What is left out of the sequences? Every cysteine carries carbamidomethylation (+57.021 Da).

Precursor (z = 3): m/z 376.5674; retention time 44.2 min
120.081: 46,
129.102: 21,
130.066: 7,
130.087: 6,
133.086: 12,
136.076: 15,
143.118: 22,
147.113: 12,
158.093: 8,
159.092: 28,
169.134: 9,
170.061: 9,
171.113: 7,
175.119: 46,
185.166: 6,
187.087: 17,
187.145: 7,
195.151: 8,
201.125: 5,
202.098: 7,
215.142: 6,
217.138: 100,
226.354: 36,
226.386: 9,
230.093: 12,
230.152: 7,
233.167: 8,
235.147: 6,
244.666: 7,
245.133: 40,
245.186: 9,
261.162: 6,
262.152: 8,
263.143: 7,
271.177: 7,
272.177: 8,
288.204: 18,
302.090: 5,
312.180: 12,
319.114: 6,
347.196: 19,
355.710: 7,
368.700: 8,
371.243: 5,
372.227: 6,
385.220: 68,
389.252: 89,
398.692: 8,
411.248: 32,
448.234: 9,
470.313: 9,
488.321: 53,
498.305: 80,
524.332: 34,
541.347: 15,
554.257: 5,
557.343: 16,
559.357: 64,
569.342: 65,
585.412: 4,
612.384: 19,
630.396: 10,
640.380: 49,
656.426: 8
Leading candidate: RLDLAAVTLR
ID confidence: 99%
Mods: none
Monoisotopic mass: 1126.6822 Da
Precursor mass error: -1.7 ppm
Explained intensity: 52%
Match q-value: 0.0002
Protein: Endosomal transmembrane epsin interactor 1 (ENTREP1, Q15884)
Protein's organism: Homo sapiens
Order not fixed by the main ion series: R1-D3
Ion assignments: [(389.252, "y(3)"), (498.305, "b(4)"), (385.220, "b(3)"), (569.342, "b(5)"), (559.357, "y(5)"), (488.321, "y(4)"), (640.380, "b(6)"), (175.119, "y(1)"), (143.118, "int. AV-CO"), (612.384, "y(6)-H2O"), (288.204, "y(2)"), (541.347, "y(5)-H2O"), (312.180, "b(6)-NH3^2"), (630.396, "y(6)"), (470.313, "y(4)-H2O"), (158.093, "y(1)-NH3"), (271.177, "y(2)-NH3"), (171.113, "int. AV"), (187.145, "int. TL-CO"), (244.666, "y(4)^2"), (215.142, "int. TL"), (372.227, "y(3)-NH3"), (201.125, "int. VT"), (371.243, "y(3)-H2O")]

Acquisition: The biological source of the sample is Homo sapiens. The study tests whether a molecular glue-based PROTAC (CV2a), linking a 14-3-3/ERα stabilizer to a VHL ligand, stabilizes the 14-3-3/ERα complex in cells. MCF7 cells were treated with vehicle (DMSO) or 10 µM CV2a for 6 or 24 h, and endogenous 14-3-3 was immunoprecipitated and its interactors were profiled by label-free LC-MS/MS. Recorded for this sample: strain: MCF7; material: cells; extract: pan-14-3-3 immunoprecipitation. The peptides result from digestion with trypsin. The mass spectrometer used was Orbitrap Exploris 480, with HCD as the fragmentation method.